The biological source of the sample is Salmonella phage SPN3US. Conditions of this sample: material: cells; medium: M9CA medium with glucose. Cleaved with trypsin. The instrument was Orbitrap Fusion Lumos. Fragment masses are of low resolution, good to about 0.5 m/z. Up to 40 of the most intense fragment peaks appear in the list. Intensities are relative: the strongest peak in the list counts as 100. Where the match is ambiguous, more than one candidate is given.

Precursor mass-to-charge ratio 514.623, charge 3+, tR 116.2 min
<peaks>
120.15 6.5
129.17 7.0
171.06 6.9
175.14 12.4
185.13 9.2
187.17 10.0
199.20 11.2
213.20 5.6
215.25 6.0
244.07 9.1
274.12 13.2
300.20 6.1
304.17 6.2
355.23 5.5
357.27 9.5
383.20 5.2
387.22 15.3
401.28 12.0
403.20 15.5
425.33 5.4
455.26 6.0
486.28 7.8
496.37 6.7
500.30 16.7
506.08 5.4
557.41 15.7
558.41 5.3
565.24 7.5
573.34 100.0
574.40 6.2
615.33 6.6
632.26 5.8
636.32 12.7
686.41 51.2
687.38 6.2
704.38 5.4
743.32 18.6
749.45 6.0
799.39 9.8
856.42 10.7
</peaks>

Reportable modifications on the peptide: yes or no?
No modification to report.

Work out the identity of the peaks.
175.14 = y1 +R, 304.17 = y2 +E, 403.20 = y3 +V, 573.34 = y5 +GL, 686.41 = y6 +L, 799.39 = y7 +I, 274.12 = b3 +SGE, 387.22 = b4 +L, 500.30 = b5 +I, 615.33 = b6 +D, 743.32 = b7 +Q, 856.42 = b8 +I, 455.26 = y8-H2O++, 574.40 = y5 isotope, 687.38 = y6 isotope

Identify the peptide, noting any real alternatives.
SGELIDQILGLVER - 99%